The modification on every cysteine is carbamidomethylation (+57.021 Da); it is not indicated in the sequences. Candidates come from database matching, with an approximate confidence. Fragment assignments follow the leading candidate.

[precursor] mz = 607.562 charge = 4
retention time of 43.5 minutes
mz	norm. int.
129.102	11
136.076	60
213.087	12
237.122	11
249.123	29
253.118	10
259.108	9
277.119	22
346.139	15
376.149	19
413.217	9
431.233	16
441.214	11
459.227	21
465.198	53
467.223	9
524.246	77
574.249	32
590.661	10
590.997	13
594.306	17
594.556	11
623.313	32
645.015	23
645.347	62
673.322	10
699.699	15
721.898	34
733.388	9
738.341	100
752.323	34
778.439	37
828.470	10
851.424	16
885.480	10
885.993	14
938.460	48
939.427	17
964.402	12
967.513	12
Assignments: y(1)-H2O at 129.102, Imm-Y at 136.076, b(2)-H2O at 213.087, y(16) 3+ at 590.661, y(16) 3+ isotope at 590.997, y(17) 3+ at 645.015, y(13) 2+ at 721.898, y(14) 2+ at 778.439, y(16) 2+ at 885.480
Possible sequences:
#1 ETTYYDVLGVKPN(deam)ATQEELKK | 35%
#2 ETTYYDVLGVKPNATQ(deam)EELKK | 25%
#3 anything else | 40%

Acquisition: The sample was taken from Homo sapiens. Cleaved with trypsin. Peptides were fragmented with HCD.